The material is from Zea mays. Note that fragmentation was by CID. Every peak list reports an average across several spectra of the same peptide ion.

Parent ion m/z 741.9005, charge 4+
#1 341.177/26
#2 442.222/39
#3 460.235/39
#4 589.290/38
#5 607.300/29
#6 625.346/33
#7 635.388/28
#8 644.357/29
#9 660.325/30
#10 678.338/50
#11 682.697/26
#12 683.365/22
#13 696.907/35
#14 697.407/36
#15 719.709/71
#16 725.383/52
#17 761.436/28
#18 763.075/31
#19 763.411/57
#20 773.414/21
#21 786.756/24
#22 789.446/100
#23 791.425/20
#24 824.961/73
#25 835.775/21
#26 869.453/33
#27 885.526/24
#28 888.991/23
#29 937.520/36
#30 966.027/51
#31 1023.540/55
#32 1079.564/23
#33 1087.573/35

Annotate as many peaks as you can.
341.177,b4-H2O
442.222,b5-H2O
460.235,b5
589.290,b6-H2O
607.300,b6
625.346,y17+++
635.388,y5
644.357,y18+++
660.325,b7-H2O
678.338,b7
682.697,y19+++
696.907,y12++
697.407,y12++ iso1
725.383,y20+++
763.075,y21+++
763.411,y21+++ iso1
773.414,b8-H2O
786.756,y22+++
789.446,y14++
791.425,b8
824.961,y15++
835.775,y23+++
869.453,y24+++
885.526,y7
888.991,y16++
937.520,y17++
966.027,y18++
1023.540,y19++
1087.573,y20++

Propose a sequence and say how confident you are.
ASSLTFAIQDGPQAGQTVAHVHIHLIPR, confident

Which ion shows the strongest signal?
m/z 789.446 corresponds to y14++, i.e. the last 14 residues (GQTVAHVHIHLIPR), charge 2+.

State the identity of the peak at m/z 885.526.
m/z 885.526 is due to y7, that is, the last 7 residues (HIHLIPR), charge 1+.

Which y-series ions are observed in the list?
y5, y7, y12, y14, y15, y16, y17, y18, y19, y20, y21, y22, y23 and y24.